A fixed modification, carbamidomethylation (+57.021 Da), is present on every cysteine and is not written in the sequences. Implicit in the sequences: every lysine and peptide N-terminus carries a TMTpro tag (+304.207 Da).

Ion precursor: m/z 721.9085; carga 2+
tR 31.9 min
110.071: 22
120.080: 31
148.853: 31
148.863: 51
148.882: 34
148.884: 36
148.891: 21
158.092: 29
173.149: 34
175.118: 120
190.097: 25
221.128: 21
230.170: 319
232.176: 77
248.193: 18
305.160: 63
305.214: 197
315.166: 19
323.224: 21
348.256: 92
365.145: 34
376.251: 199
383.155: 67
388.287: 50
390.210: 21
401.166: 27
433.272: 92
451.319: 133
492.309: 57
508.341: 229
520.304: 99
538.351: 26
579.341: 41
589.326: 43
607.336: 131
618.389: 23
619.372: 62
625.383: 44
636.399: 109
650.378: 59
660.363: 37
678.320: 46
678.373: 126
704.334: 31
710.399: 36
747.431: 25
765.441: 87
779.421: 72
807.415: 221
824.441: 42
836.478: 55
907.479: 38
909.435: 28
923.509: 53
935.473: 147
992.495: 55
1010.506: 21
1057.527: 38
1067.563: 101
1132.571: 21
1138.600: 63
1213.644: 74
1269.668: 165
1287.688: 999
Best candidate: AGSSAEQGK 0.99
Formula: C48[13C]14H105N13[15N]4O21
Monoisotopic mass: 1441.8022 Da
Error: +0.2 ppm
Taxon: Mus musculus
Explained peaks: y2 at 508.341, b6 at 807.415, b1 at 376.251, cleaved tag at 305.214, b7 at 935.473, y1 at 451.319, b4 at 607.336, b5 at 678.373, y3 at 636.399, y8 at 1067.563, b3 at 520.304, b2 at 433.272, a1 at 348.256, y4 at 765.441, a6 at 779.421, y3-17 at 619.372, a5 at 650.378, a3 at 492.309, y5 at 836.478, b8 at 992.495, y6 at 923.509, b4-18 at 589.326, a4 at 579.341, a7 at 907.479, b5-18 at 660.363, y4-18 at 747.431, y3-18 at 618.389

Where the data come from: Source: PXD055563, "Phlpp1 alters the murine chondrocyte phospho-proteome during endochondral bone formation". Taxonomy: Mus musculus. Enzymatic digestion was performed using trypsin. The mass spectrometer used for acquisition was Orbitrap Fusion Lumos.